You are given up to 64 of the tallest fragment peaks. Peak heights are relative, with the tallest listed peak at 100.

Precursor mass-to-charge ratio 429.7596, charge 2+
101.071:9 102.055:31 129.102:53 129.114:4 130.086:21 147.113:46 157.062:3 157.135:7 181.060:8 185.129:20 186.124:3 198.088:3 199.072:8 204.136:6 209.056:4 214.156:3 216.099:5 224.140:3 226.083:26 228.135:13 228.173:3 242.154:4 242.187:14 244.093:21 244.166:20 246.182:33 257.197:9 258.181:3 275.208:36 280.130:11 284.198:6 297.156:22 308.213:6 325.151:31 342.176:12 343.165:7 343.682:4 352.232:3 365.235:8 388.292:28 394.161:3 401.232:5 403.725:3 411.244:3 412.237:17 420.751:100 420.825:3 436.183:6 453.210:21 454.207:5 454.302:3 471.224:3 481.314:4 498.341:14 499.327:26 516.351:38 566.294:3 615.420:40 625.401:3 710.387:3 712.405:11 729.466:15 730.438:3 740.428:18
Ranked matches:
* ENVQIKK [very high]
Modifications: none
Theoretical neutral mass: 857.4971 Da
Error: +8.8 ppm
Bond coverage: 6 of 6
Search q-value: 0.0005
Protein's organism: Methanococcus maripaludis
Order not fixed by the main ion series: none
Fragment annotation: immonium Q (101.071) | a1 (102.055) | y1-H2O (129.102) | y1-NH3 (130.086) | y1 (147.113) | a2 (216.099) | b2-H2O (226.083) | VQ internal (228.135) | IK internal (242.187) | b2 (244.093) | y2-H2O (257.197) | y2-NH3 (258.181) | y2 (275.208) | y5++ (308.213) | b3-H2O (325.151) | NVQ internal (342.176) | b3 (343.165) | y6++ (365.235) | y3 (388.292) | precursor-H2O++ (420.751) | b4-H2O (453.210) | b4 (471.224) | y4-H2O (498.341) | y4-NH3 (499.327) | y4 (516.351) | b5-H2O (566.294) | y5 (615.420) | b6 (712.405) | y6 (729.466)

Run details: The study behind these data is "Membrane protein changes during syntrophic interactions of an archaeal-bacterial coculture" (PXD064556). The study's record names Nitratidesulfovibrio vulgaris str. Hildenborough and Methanococcus maripaludis S2. Stationary-phase cells pelleted, washed, sonicated in Tris; 100 µg protein reduced, alkylated and trypsin-digested by protein aggregation capture; peptides analysed by EASY nanoLC1000 with Orbitrap Exploris 480 MS/MS, label-free. Experimental condition: treatment: monoculture; material: whole cells; medium: CCMA medium, anaerobic, 37 °C; time: stationary phase. The digesting enzyme was trypsin. Instrument: Orbitrap Exploris 480; fragmentation: HCD.